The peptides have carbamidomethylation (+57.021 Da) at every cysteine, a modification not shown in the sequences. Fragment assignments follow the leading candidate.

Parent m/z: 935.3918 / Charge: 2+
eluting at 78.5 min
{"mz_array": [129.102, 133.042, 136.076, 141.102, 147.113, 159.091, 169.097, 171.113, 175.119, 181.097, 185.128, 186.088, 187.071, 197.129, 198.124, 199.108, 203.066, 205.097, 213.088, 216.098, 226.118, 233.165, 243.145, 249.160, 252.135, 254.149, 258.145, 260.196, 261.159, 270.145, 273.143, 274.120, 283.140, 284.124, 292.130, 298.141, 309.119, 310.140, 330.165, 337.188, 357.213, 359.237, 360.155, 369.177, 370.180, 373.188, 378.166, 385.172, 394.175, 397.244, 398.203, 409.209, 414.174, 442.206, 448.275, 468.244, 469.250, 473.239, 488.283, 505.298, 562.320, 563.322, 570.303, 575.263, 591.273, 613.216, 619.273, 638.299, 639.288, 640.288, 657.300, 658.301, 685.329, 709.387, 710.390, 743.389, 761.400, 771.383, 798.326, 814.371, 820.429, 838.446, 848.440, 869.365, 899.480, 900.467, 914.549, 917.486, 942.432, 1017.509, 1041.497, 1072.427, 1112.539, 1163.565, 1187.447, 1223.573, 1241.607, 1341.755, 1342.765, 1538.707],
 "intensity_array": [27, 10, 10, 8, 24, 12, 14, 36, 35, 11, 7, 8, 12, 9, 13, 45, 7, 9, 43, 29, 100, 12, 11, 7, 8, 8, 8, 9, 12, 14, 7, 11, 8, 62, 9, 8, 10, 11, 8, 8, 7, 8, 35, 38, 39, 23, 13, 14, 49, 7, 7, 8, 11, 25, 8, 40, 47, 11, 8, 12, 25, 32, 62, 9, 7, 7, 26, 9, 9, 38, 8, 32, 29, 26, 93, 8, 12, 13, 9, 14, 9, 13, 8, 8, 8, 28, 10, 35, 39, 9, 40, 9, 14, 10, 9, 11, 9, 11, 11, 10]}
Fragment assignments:
394.175 y3
199.108 b2
171.113 a2
129.102 y1-18
147.113 y1
270.145 b3
385.172 b4
159.091 imm W
181.097 b2-18
133.042 imm C(cam)
798.326 y6
638.299 y5
869.365 y7
252.135 b3-18
Candidates: {"TPADWIDSDACMICSK": "90%"}
Formula: C77H120N20O28S3
Precursor mass error: -2.8 ppm
Matched intensity: 15%
Backbone bonds with an ion: 8 of 15
Protein match: Vacuolar protein sorting-associated protein 27 (VPS27, P40343)
Precursor neutral mass: 1868.769 Da
Order not fixed by the main ion series: T1-P2, W5-D9, M12-I13, C14-S15

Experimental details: Source organism: Saccharomyces cerevisiae. Experimental condition: medium: YPD. The proteins were cleaved with trypsin. Acquired on Q Exactive HF.